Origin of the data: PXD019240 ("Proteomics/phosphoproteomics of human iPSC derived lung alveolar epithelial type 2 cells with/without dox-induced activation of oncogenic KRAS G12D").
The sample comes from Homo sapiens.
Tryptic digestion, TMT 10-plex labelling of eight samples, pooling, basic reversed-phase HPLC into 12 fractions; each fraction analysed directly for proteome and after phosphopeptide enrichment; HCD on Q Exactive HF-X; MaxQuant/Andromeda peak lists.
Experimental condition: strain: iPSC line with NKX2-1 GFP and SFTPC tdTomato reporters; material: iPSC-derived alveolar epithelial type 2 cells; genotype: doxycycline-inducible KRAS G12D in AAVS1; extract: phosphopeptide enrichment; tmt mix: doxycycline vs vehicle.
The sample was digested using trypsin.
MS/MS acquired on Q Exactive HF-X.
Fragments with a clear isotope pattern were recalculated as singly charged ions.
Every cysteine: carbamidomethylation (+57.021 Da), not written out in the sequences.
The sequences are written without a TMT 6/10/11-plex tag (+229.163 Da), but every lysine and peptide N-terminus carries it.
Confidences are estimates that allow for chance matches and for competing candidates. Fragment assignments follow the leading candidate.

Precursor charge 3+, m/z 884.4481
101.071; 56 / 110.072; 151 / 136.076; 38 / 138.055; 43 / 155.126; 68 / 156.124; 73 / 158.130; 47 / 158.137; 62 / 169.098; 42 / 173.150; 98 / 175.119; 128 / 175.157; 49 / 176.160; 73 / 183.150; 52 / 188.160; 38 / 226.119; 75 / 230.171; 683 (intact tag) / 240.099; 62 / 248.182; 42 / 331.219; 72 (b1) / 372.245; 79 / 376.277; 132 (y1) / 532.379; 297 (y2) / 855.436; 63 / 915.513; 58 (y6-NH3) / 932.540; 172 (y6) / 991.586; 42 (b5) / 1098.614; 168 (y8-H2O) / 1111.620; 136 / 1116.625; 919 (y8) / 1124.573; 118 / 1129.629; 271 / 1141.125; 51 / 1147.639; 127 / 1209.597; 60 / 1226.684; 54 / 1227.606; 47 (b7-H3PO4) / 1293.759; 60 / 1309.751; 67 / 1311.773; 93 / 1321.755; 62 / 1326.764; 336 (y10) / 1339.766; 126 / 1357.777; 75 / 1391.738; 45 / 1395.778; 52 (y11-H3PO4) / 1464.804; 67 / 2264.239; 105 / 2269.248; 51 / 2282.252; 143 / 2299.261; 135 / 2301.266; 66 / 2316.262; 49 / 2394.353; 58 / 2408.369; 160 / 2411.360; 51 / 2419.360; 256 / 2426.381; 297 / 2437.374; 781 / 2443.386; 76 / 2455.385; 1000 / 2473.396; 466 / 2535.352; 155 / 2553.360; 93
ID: TSSKES(+79.97)S(+79.97)PIPSPTSDRK 0.65 or TSSKES(+79.97)SPIPS(+79.97)PTSDRK 0.10 or TS(+79.97)SKESS(+79.97)PIPSPTSDRK 0.05 or TSS(+79.97)KESS(+79.97)PIPSPTSDRK 0.05
These differ only in where the modification sits.
From protein: Spectrin beta chain, non-erythrocytic 1 (SPTBN1, Q01082) | Protein positions: 2159-2175 | Protein's organism: Homo sapiens | Observed mass: 2650.322 Da